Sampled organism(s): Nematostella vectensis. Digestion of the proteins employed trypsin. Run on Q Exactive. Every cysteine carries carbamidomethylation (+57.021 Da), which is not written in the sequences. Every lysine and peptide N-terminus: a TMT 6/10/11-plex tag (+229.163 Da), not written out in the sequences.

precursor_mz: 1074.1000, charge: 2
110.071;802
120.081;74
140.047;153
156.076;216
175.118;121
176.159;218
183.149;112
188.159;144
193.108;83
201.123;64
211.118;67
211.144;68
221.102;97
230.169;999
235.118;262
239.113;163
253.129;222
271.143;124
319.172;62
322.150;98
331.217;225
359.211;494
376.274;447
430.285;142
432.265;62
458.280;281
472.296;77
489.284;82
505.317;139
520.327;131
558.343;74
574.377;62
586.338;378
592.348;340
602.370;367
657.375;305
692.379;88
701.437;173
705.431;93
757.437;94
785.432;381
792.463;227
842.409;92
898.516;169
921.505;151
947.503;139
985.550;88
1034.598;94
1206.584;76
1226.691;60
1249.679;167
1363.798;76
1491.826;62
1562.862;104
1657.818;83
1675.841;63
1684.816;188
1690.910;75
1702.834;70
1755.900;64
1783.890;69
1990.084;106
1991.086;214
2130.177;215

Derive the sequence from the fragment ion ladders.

The neutral mass is 2146.185 Da for the 2+ precursor at m/z 1074.1000.

Starting from water plus a proton (19.018), the y series reads from the C-terminus:
y1 376.274: +357.256 = K(+229.16)
y2 505.317: +129.043 = E
y3 592.348: +87.031 = S
y4 705.431: +113.083 = L/I
y5 792.463: +87.032 = S
y6 921.505: +129.042 = E
y7 1034.598: +113.093 = L/I
y9 1249.679: +215.081 = a mass that would fit N + T, or Q + S
Beyond the last y ion, up to the whole peptide (MH+): 897.51 = a gap of unknown composition

b series, N-terminal end first, starting from the mass of a proton (1.007):
b1 359.211: +358.204 = E with the terminal +229.16
b2 458.280: +99.069 = V
b3 586.338: +128.058 = Q
b4 657.375: +71.037 = A
b5 785.432: +128.057 = Q
b6 898.516: +113.084 = L/I
b7 985.550: +87.034 = S
b9 1226.691: +241.141 = a mass that would fit L/I + Q

The complement of y 1034.598 lies 128.05 from b 985.550: Q

The assignment is EVQAQLSQLESISEK, and calculation gives its mass as 2146.189 Da. Caveat: nothing in these steps tells L from I.

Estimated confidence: confident
Ions assigned:
* 230.169 = intact tag
* 359.211 = b1
* 376.274 = y1
* 785.432 = b5
* 586.338 = b3
* 592.348 = y3
* 657.375 = b4
* 458.280 = b2
* 792.463 = y5
* 331.217 = a1
* 898.516 = b6
* 1249.679 = y9
* 921.505 = y6
* 430.285 = a2
* 505.317 = y2
* 1034.598 = y7
* 757.437 = a5
* 705.431 = y4
* 985.550 = b7
* 558.343 = a3
* 1226.691 = b9